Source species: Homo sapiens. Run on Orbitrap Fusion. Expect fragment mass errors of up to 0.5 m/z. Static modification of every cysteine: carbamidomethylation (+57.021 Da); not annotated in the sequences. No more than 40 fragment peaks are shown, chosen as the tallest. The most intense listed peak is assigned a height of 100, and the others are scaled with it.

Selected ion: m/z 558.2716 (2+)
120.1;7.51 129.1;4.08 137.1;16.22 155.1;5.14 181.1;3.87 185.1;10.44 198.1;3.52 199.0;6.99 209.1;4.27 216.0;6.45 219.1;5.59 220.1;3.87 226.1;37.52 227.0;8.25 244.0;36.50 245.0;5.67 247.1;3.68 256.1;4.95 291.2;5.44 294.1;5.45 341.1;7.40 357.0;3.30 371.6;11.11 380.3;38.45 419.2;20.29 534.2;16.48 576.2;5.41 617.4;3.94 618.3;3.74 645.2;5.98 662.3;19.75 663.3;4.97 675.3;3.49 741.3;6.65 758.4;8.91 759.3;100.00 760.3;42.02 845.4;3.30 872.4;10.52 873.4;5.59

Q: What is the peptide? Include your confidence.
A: ENLPQDYAR[+10.0083] (confidence 0.99)

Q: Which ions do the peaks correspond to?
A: 185.1 [y1+] | 256.1 [y2+] | 419.2 [y3+] | 534.2 [y4+] | 662.3 [y5+] | 759.3 [y6+] | 380.3 [y6++] | 872.4 [y7+] | 244.0 [b2+] | 357.0 [b3+] | 645.2 [y5-NH3+] | 741.3 [y6-H2O+] | 226.1 [b2-H2O+] | 216.0 [a2+] | 371.6 [y6-H2O++ or y6-NH3++] | 663.3 [y5+ isotope] | 760.3 [y6+ isotope] | 873.4 [y7+ isotope]

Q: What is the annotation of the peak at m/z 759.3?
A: Identity of m/z 759.3: y6+ - the last 6 residues (PQDYAR), charge 1+.